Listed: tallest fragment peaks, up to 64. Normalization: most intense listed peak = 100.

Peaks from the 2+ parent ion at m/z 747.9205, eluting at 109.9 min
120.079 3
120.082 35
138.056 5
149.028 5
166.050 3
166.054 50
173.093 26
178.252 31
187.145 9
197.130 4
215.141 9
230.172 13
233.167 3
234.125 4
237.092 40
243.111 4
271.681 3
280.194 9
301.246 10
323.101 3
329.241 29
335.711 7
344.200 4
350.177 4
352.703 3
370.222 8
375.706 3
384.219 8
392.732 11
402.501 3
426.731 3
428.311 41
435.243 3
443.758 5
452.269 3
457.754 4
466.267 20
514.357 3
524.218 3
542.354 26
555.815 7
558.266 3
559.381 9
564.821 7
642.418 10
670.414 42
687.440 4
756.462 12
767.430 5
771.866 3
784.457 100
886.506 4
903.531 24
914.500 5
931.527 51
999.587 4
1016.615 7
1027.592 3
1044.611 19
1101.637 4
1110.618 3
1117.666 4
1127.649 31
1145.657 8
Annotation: 166.054 y1+, 237.092 y2+, 350.177 y3+, 329.241 b1+, 428.311 b2+, 542.354 b3+, 670.414 b4+, 784.457 b5+, 931.527 b6+, 1044.611 b7+, 1145.657 b8+, 173.093 y2-CH4SO+, 767.430 b5-NH3+, 914.500 b6-NH3+, 1027.592 b7-NH3+, 1127.649 b8-H2O+, 301.246 a1+, 514.357 a3+, 642.418 a4+, 756.462 a5+, 903.531 a6+, 1016.615 a7+, 1117.666 a8+, 187.145 LT-CO internal, 197.130 LT-H2O internal, 215.141 LT internal, 243.111 NQ internal, 120.082 F immonium, 230.172 cleaved tag
Candidate sequences:
* [TMT6plex]-VVNQNFLTLAM[Oxidation] 99%
Modifications: a TMT 6/10/11-plex tag on the N-terminus and oxidation on M11
Mass error: +10.0 ppm
Matched intensity: 75%
Backbone bonds with an ion: 10 of 10
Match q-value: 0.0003
Protein match: Dihydropteroate synthase DHPS (Dhaf_0722, B8FW00)
Location: 208-218
Taxon: Desulfitobacterium hafniense
Precursor neutral mass: 1493.826 Da

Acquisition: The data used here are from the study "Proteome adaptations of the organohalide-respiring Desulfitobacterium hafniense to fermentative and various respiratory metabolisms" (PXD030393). Sample species: Desulfitobacterium hafniense DCB-2. Sample conditions: strain: DCB-2; material: cells; extract: OFF-Gel peptide fraction; fraction: 04. Proteins were proteolysed with trypsin. Acquired on Orbitrap Fusion Lumos with HCD.